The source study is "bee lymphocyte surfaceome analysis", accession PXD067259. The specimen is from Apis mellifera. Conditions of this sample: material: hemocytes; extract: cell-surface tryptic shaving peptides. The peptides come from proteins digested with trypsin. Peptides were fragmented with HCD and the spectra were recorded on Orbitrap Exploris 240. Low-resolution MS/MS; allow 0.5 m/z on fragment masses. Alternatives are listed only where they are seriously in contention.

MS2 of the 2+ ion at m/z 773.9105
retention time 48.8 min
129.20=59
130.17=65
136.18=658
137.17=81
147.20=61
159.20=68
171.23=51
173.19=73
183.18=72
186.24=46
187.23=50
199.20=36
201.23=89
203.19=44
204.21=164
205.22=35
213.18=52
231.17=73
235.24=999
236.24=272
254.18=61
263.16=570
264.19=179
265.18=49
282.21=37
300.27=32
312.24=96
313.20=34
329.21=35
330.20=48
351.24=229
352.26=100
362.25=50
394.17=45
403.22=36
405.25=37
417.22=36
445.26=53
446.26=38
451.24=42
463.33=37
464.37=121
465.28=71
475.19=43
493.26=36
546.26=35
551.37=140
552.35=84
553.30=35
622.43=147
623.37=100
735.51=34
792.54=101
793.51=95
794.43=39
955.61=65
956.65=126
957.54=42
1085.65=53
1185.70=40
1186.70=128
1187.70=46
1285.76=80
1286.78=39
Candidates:
- YVVTEYGIASLFGK (very high)
Modified residues: none
Theoretical neutral mass: 1545.8079 Da
Precursor error: -0.9 ppm
Share of listed intensity explained: 46%
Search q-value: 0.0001
Protein: Uncharacterized protein LOC409180 isoform X1 (LOC409180, A0A7M7IMH5)
Position in protein: 433-446
Neutral mass: 1545.806 Da
Residues whose order the peaks leave open: Y1-V2
Fragment matches:
129.20=59 <y1-H2O>
130.17=65 <y1-NH3>
136.18=658 <unassigned>
137.17=81 <unassigned>
147.20=61 <y1>
159.20=68 <unassigned>
171.23=51 <unassigned>
173.19=73 <unassigned>
183.18=72 <unassigned>
186.24=46 <y2-H2O>
187.23=50 <y2-NH3>
199.20=36 <unassigned>
201.23=89 <unassigned>
203.19=44 <unassigned>
204.21=164 <y2>
205.22=35 <unassigned>
213.18=52 <unassigned>
231.17=73 <unassigned>
235.24=999 <a2>
236.24=272 <unassigned>
254.18=61 <unassigned>
263.16=570 <b2>
264.19=179 <unassigned>
265.18=49 <unassigned>
282.21=37 <unassigned>
300.27=32 <unassigned>
312.24=96 <unassigned>
313.20=34 <unassigned>
329.21=35 <unassigned>
330.20=48 <unassigned>
351.24=229 <y3>
352.26=100 <unassigned>
362.25=50 <b3>
394.17=45 <unassigned>
403.22=36 <unassigned>
405.25=37 <unassigned>
417.22=36 <unassigned>
445.26=53 <b4-H2O>
446.26=38 <unassigned>
451.24=42 <unassigned>
463.33=37 <b4>
464.37=121 <y4>
465.28=71 <unassigned>
475.19=43 <unassigned>
493.26=36 <unassigned>
546.26=35 <unassigned>
551.37=140 <y5>
552.35=84 <unassigned>
553.30=35 <unassigned>
622.43=147 <y6>
623.37=100 <unassigned>
735.51=34 <y7>
792.54=101 <y8>
793.51=95 <unassigned>
794.43=39 <unassigned>
955.61=65 <y9>
956.65=126 <unassigned>
957.54=42 <unassigned>
1085.65=53 <unassigned>
1185.70=40 <y11>
1186.70=128 <unassigned>
1187.70=46 <unassigned>
1285.76=80 <unassigned>
1286.78=39 <unassigned>